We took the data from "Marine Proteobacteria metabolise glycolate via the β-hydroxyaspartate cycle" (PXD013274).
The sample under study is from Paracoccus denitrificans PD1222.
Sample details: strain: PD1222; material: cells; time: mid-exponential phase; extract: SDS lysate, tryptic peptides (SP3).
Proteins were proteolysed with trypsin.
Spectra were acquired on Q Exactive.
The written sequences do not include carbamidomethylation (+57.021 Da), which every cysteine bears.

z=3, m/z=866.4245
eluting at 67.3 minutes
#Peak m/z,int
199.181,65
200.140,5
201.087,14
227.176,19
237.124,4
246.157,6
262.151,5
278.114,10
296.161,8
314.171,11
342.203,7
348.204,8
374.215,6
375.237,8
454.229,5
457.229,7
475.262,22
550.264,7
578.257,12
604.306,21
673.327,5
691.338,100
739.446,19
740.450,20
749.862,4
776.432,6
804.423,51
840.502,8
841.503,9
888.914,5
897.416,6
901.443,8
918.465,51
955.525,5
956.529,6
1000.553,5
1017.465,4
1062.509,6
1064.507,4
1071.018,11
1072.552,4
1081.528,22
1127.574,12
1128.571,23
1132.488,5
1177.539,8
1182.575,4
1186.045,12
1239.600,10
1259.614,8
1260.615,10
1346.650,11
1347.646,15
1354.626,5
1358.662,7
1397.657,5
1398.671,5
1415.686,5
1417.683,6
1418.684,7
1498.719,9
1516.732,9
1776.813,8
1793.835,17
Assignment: LIDDPLHPVNEDGTYNLSETQAR
Confidence: 0.99
Modified residues: none; Molecular formula: C111H173N31O41; Mass error: +4.3 ppm; Backbone bonds with an ion: 16 of 22; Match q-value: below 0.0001; Protein's organism: Paracoccus denitrificans; Precursor neutral mass: 2596.252 Da; Residues whose order the peaks leave open: P5-H7, P8-V9, N10-E11, A22-R23
Peak identities: 246.157: y2; 374.215: y3; 475.262: y4; 604.306: y5; 691.338: y6; 918.465: y8; 1081.528: y9; 1182.575: y10; 1239.600: y11; 1354.626: y12; 1071.018: y19^2; 1186.045: y21^2; 227.176: b2; 342.203: b3; 457.229: b4; 804.423: b7; 1000.553: b9; 1358.662: b12; 1415.686: b13; 1516.732: b14; 1793.835: b16; 897.416: b16^2; 673.327: y6-18; 901.443: y8-17; 1064.507: y9-17; 1062.509: y19-17^2; 1177.539: y21-17^2; 1498.719: b14-18; 749.862: b14-18^2; 1776.813: b16-17; 888.914: b16-17^2; 199.181: a2; 776.432: a7; 278.114: internal YN; 348.204: internal PLH
Likely co-fragmented peptide: EALASMGDDTPPAVLSR, 2+, precursor 865.43. Ions: 201.087: b2; 262.151: y2; 314.171: b3; 375.237: y3; 739.446: y7; 955.525: y9; 1127.574: y11